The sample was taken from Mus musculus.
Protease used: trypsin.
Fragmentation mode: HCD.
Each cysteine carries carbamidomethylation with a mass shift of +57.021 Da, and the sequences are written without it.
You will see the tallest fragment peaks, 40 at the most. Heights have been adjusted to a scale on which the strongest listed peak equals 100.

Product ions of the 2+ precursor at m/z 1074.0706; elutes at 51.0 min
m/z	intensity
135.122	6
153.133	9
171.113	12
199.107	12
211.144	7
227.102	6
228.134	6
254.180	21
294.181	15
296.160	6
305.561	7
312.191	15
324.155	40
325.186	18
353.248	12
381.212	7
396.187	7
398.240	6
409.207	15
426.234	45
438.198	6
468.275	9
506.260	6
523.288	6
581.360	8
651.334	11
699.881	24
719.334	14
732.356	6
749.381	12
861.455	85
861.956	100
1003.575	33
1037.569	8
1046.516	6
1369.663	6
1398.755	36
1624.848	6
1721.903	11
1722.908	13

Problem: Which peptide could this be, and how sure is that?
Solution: {"TPLNPPEPPSNPPEVLDVTK(+6)": 0.99}

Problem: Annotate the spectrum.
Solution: 135.122 (y1-H2O), 153.133 (y1), 171.113 (a2), 199.107 (b2), 211.144 (int. PL), 227.102 (int. PE), 228.134 (int. LN), 254.180 (y2), 294.181 (b3-H2O), 312.191 (b3), 324.155 (int. PPE), 325.186 (int. PLN), 353.248 (y3), 396.187 (int. PPSN), 398.240 (a4), 409.207 (b4-NH3), 426.234 (b4), 438.198 (int. NPPE), 468.275 (y4), 506.260 (b5-NH3), 523.288 (b5), 581.360 (y5), 651.334 (int. PPEVLD), 699.881 (y13^2), 732.356 (b7-NH3), 749.381 (b7), 861.455 (y16^2), 861.956 (y16^2 isotope), 1003.575 (y9), 1398.755 (y13), 1624.848 (y15), 1721.903 (y16), 1722.908 (y16 isotope)

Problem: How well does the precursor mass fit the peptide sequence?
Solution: Computed m/z 1074.0699, giving +0.6 ppm error.